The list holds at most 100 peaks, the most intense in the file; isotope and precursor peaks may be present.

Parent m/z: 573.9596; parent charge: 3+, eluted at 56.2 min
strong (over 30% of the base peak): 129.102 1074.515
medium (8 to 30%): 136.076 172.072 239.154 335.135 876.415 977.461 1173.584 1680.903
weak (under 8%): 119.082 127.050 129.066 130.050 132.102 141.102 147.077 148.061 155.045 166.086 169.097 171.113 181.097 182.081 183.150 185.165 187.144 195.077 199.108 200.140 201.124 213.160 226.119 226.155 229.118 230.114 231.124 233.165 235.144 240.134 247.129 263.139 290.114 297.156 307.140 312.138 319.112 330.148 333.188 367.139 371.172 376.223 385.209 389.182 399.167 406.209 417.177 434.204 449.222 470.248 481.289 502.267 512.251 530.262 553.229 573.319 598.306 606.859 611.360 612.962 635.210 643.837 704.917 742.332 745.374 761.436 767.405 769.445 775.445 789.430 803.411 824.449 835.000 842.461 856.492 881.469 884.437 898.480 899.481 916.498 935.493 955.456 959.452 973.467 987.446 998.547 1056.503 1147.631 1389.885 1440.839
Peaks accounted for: [(333.188, "y3"), (470.248, "y4"), (598.306, "y5"), (745.374, "y6"), (876.415, "y7"), (977.461, "y8"), (1074.515, "y9"), (1173.584, "y10"), (643.837, "y11(2+)"), (172.072, "b2"), (335.135, "b3"), (434.204, "b4"), (959.452, "y8-H2O"), (1056.503, "y9-H2O"), (155.045, "b2-NH3"), (417.177, "b4-NH3"), (530.262, "b5-NH3"), (307.140, "a3"), (406.209, "a4"), (171.113, "PT-CO internal"), (181.097, "PT-H2O internal"), (185.165, "VL-CO internal"), (199.108, "PT internal"), (213.160, "VL internal"), (235.144, "YV-CO internal"), (263.139, "YV internal"), (312.138, "PTM-H2O internal"), (330.148, "PTM internal"), (376.223, "YVL internal"), (742.332, "PTMFQH internal"), (136.076, "imm. Y")]
Peptide call: GNYVLVPTMFQHGRT, near certain
Molecular formula: C77H118N22O21S | Monoisotopic mass: 1718.8563 Da | Share of listed intensity explained: 59% | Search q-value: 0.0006 | Organism: Homo sapiens | Neutral mass: 1718.857 Da | Residues the ladder does not order: G1-N2, G13-T15

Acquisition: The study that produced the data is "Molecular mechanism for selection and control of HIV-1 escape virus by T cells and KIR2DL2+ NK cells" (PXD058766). The study's record names Homo sapiens and Human immunodeficiency virus 1. Conditions of this sample: strain: CD4.221-C*12:02; material: B lymphoblastoid cells; treatment: HIV-1 NL4-3 PolV472A infection; genotype: virus Pol V472A mutant; time: 3 days post infection; extract: HLA class I peptides (W6/32 immunoprecipitation); fraction: even fraction pool. The peptides were measured without protease digestion. Run on Q Exactive HF.